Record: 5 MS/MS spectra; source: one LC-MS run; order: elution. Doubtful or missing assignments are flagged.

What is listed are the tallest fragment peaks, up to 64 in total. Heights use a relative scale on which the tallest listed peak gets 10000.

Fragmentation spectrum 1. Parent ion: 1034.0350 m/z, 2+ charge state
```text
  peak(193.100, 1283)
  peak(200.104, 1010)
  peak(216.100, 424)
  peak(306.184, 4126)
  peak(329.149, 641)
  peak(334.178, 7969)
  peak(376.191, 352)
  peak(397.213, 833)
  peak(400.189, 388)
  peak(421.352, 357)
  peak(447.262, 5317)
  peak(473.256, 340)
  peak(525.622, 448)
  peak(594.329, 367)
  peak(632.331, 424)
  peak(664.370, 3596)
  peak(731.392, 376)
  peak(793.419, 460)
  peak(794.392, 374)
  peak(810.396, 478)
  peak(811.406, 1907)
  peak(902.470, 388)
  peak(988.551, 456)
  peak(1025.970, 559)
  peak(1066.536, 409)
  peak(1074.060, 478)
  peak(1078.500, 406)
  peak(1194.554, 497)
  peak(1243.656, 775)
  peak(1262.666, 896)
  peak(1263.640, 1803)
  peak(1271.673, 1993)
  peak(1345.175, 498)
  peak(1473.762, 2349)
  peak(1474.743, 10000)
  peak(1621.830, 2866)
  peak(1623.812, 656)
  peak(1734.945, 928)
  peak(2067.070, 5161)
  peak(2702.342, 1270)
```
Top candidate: [Carbamidomethyl]-YLIFPNPVC[Carbamidomethyl]LEPGISYK
Confidence: more likely than not, 75%
Peaks accounted for:
```text
  peak(193.100, 1283) a1
  peak(200.104, 1010) ?
  peak(216.100, 424) ?
  peak(306.184, 4126) a2
  peak(329.149, 641) ?
  peak(334.178, 7969) b2
  peak(376.191, 352) ?
  peak(397.213, 833) y3
  peak(400.189, 388) ?
  peak(421.352, 357) ?
  peak(447.262, 5317) b3
  peak(473.256, 340) ?
  peak(525.622, 448) ?
  peak(594.329, 367) b4
  peak(632.331, 424) ?
  peak(664.370, 3596) y6
  peak(731.392, 376) ?
  peak(793.419, 460) y7
  peak(794.392, 374) ?
  peak(810.396, 478) ?
  peak(811.406, 1907) ?
  peak(902.470, 388) b7
  peak(988.551, 456) ?
  peak(1025.970, 559) ?
  peak(1066.536, 409) y9
  peak(1074.060, 478) ?
  peak(1078.500, 406) ?
  peak(1194.554, 497) ?
  peak(1243.656, 775) ?
  peak(1262.666, 896) y11
  peak(1263.640, 1803) ?
  peak(1271.673, 1993) ?
  peak(1345.175, 498) ?
  peak(1473.762, 2349) y13
  peak(1474.743, 10000) ?
  peak(1621.830, 2866) ?
  peak(1623.812, 656) ?
  peak(1734.945, 928) ?
  peak(2067.070, 5161) precursor
  peak(2702.342, 1270) ?
```

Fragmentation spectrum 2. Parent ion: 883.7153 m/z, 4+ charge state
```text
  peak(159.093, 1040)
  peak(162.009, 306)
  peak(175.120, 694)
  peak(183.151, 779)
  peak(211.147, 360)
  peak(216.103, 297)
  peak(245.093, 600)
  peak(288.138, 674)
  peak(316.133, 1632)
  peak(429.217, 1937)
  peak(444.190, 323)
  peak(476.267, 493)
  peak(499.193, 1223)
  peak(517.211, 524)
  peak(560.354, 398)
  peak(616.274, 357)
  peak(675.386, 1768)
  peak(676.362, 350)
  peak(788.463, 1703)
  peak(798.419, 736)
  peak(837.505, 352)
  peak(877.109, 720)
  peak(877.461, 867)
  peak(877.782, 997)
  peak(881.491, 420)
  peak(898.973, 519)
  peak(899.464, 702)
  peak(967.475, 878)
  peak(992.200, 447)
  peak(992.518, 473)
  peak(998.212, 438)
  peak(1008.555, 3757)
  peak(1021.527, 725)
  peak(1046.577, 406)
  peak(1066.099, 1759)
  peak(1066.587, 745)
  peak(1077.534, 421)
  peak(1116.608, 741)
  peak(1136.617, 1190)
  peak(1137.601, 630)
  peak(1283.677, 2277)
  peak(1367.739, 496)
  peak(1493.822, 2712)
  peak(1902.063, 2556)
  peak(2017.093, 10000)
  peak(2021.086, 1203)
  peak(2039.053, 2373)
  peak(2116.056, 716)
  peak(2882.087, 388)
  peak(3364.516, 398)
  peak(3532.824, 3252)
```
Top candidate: WELLQQMNVGTRP[Oxidation]INLEPIFQGYIDSLK[Carbamidomethyl]R
Confidence: less likely, 30%
Could also be: WELLQQM[Oxidation]NVGTRPINLEPIFQGYIDSLK[Carbamidomethyl]R (less likely, 10%)
Peaks accounted for, taking the likeliest candidate:
```text
  peak(159.093, 1040) imm. W
  peak(162.009, 306) ?
  peak(175.120, 694) y1
  peak(183.151, 779) internal PI-CO
  peak(211.147, 360) internal PI
  peak(216.103, 297) ?
  peak(245.093, 600) ?
  peak(288.138, 674) a2
  peak(316.133, 1632) b2
  peak(429.217, 1937) b3
  peak(444.190, 323) ?
  peak(476.267, 493) y7^2+
  peak(499.193, 1223) ?
  peak(517.211, 524) ?
  peak(560.354, 398) y4
  peak(616.274, 357) ?
  peak(675.386, 1768) y5
  peak(676.362, 350) ?
  peak(788.463, 1703) y6
  peak(798.419, 736) b6
  peak(837.505, 352) ?
  peak(877.109, 720) ?
  peak(877.461, 867) ?
  peak(877.782, 997) ?
  peak(881.491, 420) ?
  peak(898.973, 519) b15^2+
  peak(899.464, 702) ?
  peak(967.475, 878) ?
  peak(992.200, 447) ?
  peak(992.518, 473) ?
  peak(998.212, 438) ?
  peak(1008.555, 3757) y8
  peak(1021.527, 725) ?
  peak(1046.577, 406) ?
  peak(1066.099, 1759) ?
  peak(1066.587, 745) ?
  peak(1077.534, 421) ?
  peak(1116.608, 741) y18^2+
  peak(1136.617, 1190) y9
  peak(1137.601, 630) ?
  peak(1283.677, 2277) y10
  peak(1367.739, 496) y23^2+
  peak(1493.822, 2712) y12
  peak(1902.063, 2556) ?
  peak(2017.093, 10000) ?
  peak(2021.086, 1203) ?
  peak(2039.053, 2373) b17
  peak(2116.056, 716) ?
  peak(2882.087, 388) ?
  peak(3364.516, 398) ?
  peak(3532.824, 3252) ?
```

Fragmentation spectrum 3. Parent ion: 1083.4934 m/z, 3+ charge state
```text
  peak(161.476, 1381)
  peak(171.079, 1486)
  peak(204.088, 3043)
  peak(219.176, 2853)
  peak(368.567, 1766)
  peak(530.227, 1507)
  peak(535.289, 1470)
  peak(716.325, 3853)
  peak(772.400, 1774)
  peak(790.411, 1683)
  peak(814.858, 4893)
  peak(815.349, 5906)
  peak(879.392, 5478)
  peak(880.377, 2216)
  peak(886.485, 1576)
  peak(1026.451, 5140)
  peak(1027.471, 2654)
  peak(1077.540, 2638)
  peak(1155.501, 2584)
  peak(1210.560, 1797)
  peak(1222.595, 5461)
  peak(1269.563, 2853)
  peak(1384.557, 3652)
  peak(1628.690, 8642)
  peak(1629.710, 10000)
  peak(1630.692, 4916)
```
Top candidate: TAGYGINILGM[Oxidation]DPLSTPFDNEFYNGLC[Carbamidomethyl]N[Ammonia-loss]R
Confidence: less likely, 20%
Could also be: TAGYGINILGM[Oxidation]DPLSTPFDNEFYN[Ammonia-loss]GLC[Carbamidomethyl]NR (less likely, 15%)
Peaks accounted for, taking the likeliest candidate:
```text
  peak(161.476, 1381) ?
  peak(171.079, 1486) ?
  peak(204.088, 3043) ?
  peak(219.176, 2853) ?
  peak(368.567, 1766) ?
  peak(530.227, 1507) ?
  peak(535.289, 1470) ?
  peak(716.325, 3853) y6
  peak(772.400, 1774) b8-H2O
  peak(790.411, 1683) b8
  peak(814.858, 4893) y13^2+
  peak(815.349, 5906) ?
  peak(879.392, 5478) y7
  peak(880.377, 2216) ?
  peak(886.485, 1576) b9-NH3
  peak(1026.451, 5140) y8
  peak(1027.471, 2654) ?
  peak(1077.540, 2638) ?
  peak(1155.501, 2584) y9
  peak(1210.560, 1797) ?
  peak(1222.595, 5461) b12
  peak(1269.563, 2853) y10
  peak(1384.557, 3652) y11
  peak(1628.690, 8642) y13
  peak(1629.710, 10000) ?
  peak(1630.692, 4916) ?
```

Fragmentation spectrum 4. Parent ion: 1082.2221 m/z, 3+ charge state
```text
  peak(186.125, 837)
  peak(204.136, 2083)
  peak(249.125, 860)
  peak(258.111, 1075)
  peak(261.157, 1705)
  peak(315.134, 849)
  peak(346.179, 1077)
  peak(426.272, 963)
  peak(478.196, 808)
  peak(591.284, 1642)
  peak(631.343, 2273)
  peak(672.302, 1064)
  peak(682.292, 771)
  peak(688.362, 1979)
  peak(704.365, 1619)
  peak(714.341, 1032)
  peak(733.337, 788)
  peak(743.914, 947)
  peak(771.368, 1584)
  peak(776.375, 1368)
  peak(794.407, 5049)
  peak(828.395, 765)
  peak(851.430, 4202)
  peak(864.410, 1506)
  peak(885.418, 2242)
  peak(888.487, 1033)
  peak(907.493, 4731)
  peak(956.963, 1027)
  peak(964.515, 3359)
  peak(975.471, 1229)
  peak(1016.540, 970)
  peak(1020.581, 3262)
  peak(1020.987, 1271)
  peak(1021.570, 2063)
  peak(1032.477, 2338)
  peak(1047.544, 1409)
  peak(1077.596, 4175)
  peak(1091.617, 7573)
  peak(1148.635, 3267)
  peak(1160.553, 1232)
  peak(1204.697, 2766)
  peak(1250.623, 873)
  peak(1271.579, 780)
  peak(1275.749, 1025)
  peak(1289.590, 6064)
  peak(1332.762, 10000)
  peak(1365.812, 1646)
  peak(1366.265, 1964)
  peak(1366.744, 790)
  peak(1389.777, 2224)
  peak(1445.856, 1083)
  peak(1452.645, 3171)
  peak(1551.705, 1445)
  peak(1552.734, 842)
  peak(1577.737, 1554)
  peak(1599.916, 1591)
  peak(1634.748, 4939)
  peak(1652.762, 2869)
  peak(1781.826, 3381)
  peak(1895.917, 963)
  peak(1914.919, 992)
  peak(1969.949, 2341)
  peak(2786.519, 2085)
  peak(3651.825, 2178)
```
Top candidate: NK[Carbamidomethyl]DQEVNFQEYVTFLGALALIYNEALKG
Confidence: about even, 45%
Could also be: NKDQE[Carbamidomethyl]VNFQEYVTFLGALALIYNEALKG (less likely, 10%); [Carbamidomethyl]-NKDQEVNFQEYVTFLGALALIYNEALKG (less likely, 10%); NKD[Carbamidomethyl]QEVNFQEYVTFLGALALIYNEALKG (less likely, 5%)
Peaks accounted for, taking the likeliest candidate:
```text
  peak(186.125, 837) y2-H2O
  peak(204.136, 2083) y2
  peak(249.125, 860) internal TF
  peak(258.111, 1075) internal QE
  peak(261.157, 1705) ?
  peak(315.134, 849) internal NEA
  peak(346.179, 1077) ?
  peak(426.272, 963) ?
  peak(478.196, 808) internal YNEA
  peak(591.284, 1642) ?
  peak(631.343, 2273) y6
  peak(672.302, 1064) b5
  peak(682.292, 771) ?
  peak(688.362, 1979) ?
  peak(704.365, 1619) ?
  peak(714.341, 1032) ?
  peak(733.337, 788) ?
  peak(743.914, 947) ?
  peak(771.368, 1584) b6
  peak(776.375, 1368) b12^2+
  peak(794.407, 5049) y7
  peak(828.395, 765) ?
  peak(851.430, 4202) ?
  peak(864.410, 1506) ?
  peak(885.418, 2242) b7
  peak(888.487, 1033) y17-NH3^2+
  peak(907.493, 4731) y8
  peak(956.963, 1027) b15^2+
  peak(964.515, 3359) ?
  peak(975.471, 1229) ?
  peak(1016.540, 970) ?
  peak(1020.581, 3262) y9
  peak(1020.987, 1271) b17^2+
  peak(1021.570, 2063) ?
  peak(1032.477, 2338) b8
  peak(1047.544, 1409) ?
  peak(1077.596, 4175) ?
  peak(1091.617, 7573) y10
  peak(1148.635, 3267) ?
  peak(1160.553, 1232) b9
  peak(1204.697, 2766) y11
  peak(1250.623, 873) ?
  peak(1271.579, 780) b10-H2O
  peak(1275.749, 1025) y12
  peak(1289.590, 6064) b10
  peak(1332.762, 10000) y13
  peak(1365.812, 1646) ?
  peak(1366.265, 1964) ?
  peak(1366.744, 790) ?
  peak(1389.777, 2224) ?
  peak(1445.856, 1083) y14
  peak(1452.645, 3171) b11
  peak(1551.705, 1445) b12
  peak(1552.734, 842) ?
  peak(1577.737, 1554) ?
  peak(1599.916, 1591) ?
  peak(1634.748, 4939) b13-H2O
  peak(1652.762, 2869) b13
  peak(1781.826, 3381) b14-H2O
  peak(1895.917, 963) b15-NH3
  peak(1914.919, 992) ?
  peak(1969.949, 2341) b16
  peak(2786.519, 2085) ?
  peak(3651.825, 2178) ?
```

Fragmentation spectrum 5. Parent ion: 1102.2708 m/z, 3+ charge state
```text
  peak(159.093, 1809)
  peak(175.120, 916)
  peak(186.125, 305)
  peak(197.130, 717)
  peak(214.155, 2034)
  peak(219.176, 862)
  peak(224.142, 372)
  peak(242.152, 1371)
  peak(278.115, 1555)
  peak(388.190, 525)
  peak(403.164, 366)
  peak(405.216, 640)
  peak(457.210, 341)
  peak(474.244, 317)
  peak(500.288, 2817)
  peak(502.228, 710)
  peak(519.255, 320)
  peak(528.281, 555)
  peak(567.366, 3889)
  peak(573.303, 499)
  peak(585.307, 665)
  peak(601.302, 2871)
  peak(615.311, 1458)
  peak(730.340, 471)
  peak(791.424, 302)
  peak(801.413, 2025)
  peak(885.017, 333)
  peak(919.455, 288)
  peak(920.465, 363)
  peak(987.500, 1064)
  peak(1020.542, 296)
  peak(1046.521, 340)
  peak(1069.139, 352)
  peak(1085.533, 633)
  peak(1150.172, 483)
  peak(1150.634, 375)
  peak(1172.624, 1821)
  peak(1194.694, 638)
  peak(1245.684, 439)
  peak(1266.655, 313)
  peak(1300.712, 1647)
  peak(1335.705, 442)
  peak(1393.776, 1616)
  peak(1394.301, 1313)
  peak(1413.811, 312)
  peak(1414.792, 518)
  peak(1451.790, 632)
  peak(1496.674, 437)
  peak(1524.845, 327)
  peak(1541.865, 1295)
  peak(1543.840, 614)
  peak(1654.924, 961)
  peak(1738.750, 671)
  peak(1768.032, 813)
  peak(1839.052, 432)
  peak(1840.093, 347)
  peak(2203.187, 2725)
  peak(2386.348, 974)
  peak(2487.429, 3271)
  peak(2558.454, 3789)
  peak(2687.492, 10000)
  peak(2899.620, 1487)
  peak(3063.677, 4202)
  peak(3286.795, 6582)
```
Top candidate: QLYNVEATSYALLALLQLKD[Dehydrated]FDFVPPVVR
Confidence: about even, 45%
Could also be: QLYNVEATSYALLALLQLKDFD[Dehydrated]FVPPVVR (about even, 40%)
Peaks accounted for, taking the likeliest candidate:
```text
  peak(159.093, 1809) ?
  peak(175.120, 916) y1
  peak(186.125, 305) ?
  peak(197.130, 717) internal VP
  peak(214.155, 2034) a2
  peak(219.176, 862) ?
  peak(224.142, 372) b2-H2O
  peak(242.152, 1371) b2
  peak(278.115, 1555) internal YN
  peak(388.190, 525) b3-NH3
  peak(403.164, 366) ?
  peak(405.216, 640) b3
  peak(457.210, 341) ?
  peak(474.244, 317) ?
  peak(500.288, 2817) ?
  peak(502.228, 710) b4-NH3
  peak(519.255, 320) b4
  peak(528.281, 555) ?
  peak(567.366, 3889) y5
  peak(573.303, 499) ?
  peak(585.307, 665) ?
  peak(601.302, 2871) b5-NH3
  peak(615.311, 1458) ?
  peak(730.340, 471) b6-NH3
  peak(791.424, 302) ?
  peak(801.413, 2025) ?
  peak(885.017, 333) ?
  peak(919.455, 288) b8
  peak(920.465, 363) ?
  peak(987.500, 1064) ?
  peak(1020.542, 296) ?
  peak(1046.521, 340) ?
  peak(1069.139, 352) ?
  peak(1085.533, 633) ?
  peak(1150.172, 483) y20^2+
  peak(1150.634, 375) ?
  peak(1172.624, 1821) y10
  peak(1194.694, 638) ?
  peak(1245.684, 439) ?
  peak(1266.655, 313) ?
  peak(1300.712, 1647) y11
  peak(1335.705, 442) ?
  peak(1393.776, 1616) y25^2+
  peak(1394.301, 1313) ?
  peak(1413.811, 312) y12
  peak(1414.792, 518) ?
  peak(1451.790, 632) ?
  peak(1496.674, 437) ?
  peak(1524.845, 327) y13-NH3
  peak(1541.865, 1295) y13
  peak(1543.840, 614) ?
  peak(1654.924, 961) y14
  peak(1738.750, 671) ?
  peak(1768.032, 813) y15
  peak(1839.052, 432) y16
  peak(1840.093, 347) ?
  peak(2203.187, 2725) ?
  peak(2386.348, 974) y21
  peak(2487.429, 3271) y22
  peak(2558.454, 3789) y23
  peak(2687.492, 10000) y24
  peak(2899.620, 1487) ?
  peak(3063.677, 4202) y27
  peak(3286.795, 6582) ?
```

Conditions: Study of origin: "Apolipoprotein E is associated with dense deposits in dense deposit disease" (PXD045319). organism=Homo sapiens. Sample details: material: laser-microdissected glomeruli (FFPE kidney biopsy); clinical group: C3 glomerulonephritis. Digestion: trypsin.